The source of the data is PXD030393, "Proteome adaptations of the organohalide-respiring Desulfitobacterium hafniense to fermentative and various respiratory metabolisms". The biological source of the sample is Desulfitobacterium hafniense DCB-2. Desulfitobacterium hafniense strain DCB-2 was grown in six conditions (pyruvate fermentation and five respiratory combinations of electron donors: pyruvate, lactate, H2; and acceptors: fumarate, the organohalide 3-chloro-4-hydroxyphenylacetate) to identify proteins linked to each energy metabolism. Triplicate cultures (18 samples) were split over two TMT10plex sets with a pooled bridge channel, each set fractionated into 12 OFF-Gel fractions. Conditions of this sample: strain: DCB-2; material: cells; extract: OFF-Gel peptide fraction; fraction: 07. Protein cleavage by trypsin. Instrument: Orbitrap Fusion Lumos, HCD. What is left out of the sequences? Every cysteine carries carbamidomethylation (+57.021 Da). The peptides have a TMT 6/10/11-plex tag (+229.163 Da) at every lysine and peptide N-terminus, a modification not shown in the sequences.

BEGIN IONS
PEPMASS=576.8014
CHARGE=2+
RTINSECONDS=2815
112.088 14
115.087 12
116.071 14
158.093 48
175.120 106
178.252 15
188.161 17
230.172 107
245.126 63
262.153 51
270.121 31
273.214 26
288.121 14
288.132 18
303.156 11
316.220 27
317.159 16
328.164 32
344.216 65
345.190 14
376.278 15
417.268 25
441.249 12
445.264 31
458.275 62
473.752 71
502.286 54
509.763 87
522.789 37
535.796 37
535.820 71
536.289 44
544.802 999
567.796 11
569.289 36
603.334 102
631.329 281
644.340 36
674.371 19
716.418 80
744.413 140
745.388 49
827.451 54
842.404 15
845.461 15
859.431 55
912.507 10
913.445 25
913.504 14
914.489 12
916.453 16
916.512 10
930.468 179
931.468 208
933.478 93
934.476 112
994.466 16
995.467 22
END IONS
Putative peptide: NTGELM(+15.99)SR
P(correct): 0.99
Formula: C43[13C]4H82N13[15N]O17S
Calculated monoisotopic mass: 1151.5808 Da
Matched intensity: 64%
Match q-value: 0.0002
Organism: Desulfitobacterium hafniense
Observed mass: 1151.588 Da
Residues whose order the peaks leave open: none
Peak annotations:
mz,ion
175.12,y1
262.15,y2
344.22,b1
445.26,b2
502.29,b3
631.33,b4
744.41,b5
158.09,y1-NH3
245.13,y2-NH3
345.19,y3-CH4SO
458.28,y4-CH4SO
317.16,y5-H2O²⁺
644.34,y6-CH4SO
745.39,y7-CH4SO
827.45,b6-CH4SO
914.49,b7-CH4SO
316.22,a1
417.27,a2
603.33,a4
716.42,a5
544.80,precursor-CH4SO²⁺
567.80,precursor-H2O²⁺
288.12,int(TGE)
112.09,R-NH3 immonium
230.17,cleaved tag